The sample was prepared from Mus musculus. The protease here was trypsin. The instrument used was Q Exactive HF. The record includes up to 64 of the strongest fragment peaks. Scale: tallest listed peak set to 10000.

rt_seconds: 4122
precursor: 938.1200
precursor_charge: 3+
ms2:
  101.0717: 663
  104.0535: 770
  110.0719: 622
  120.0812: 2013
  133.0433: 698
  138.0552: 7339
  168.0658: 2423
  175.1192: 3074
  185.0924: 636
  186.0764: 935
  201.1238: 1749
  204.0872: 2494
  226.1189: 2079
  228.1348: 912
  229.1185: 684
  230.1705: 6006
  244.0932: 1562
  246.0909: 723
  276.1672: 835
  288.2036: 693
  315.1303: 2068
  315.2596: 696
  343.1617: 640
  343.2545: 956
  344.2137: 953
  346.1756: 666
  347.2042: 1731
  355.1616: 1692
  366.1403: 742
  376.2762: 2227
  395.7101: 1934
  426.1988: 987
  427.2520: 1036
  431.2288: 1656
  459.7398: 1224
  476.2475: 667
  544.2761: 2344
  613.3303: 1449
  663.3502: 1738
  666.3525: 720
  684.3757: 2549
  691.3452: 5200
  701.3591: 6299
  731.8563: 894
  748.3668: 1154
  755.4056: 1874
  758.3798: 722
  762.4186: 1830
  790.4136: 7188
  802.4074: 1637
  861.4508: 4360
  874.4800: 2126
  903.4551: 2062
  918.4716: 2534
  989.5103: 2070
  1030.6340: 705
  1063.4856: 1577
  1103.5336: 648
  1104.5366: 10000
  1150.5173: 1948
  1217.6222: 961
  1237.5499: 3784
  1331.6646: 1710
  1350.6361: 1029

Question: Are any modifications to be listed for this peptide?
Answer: The answer is yes: a TMT 6/10/11-plex tag on the N-terminus, carbamidomethylation on C3 and carbamidomethylation on C16.

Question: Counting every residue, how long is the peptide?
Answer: The peptide is 24 residues long.

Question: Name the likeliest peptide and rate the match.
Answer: [TMT6plex]-PGC[Carbamidomethyl]FVAGADINMLSSC[Carbamidomethyl]TTPQEATR
Match probability: 0.99
Alternative assignments: none

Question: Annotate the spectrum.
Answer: b(9) 1104.5366; b(5) 790.4136; y(6) 701.3591; whole tag 230.1705; b(4) 691.3452; b(6) 861.4508; y(11) 1237.5499; y(1) 175.1192; b(7) 918.4716; b(3) 544.2761; int. PQ 226.1189; b(8) 989.5103; int. AGAD 315.1303; y(8) 903.4551; F immonium 120.0812; y(10) 1150.5173; a(5) 762.4186; int. LS 201.1238; a(4) 663.3502; y(3) 347.2042; b(11) 1331.6646; int. PQE 355.1616; y(7) 802.4074; y(9) 1063.4856; int. GAD 244.0932; y(12) 1350.6361; int. PQEA 426.1988; b(10) 1217.6222; int. IN 228.1348; y(2) 276.1672; M immonium 104.0535; int. NM 246.0909; C(cam) immonium 133.0433; int. DI 229.1185; y(4) 476.2475; Q immonium 101.0717; int. DIN 343.1617

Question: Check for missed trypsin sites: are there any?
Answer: None were missed.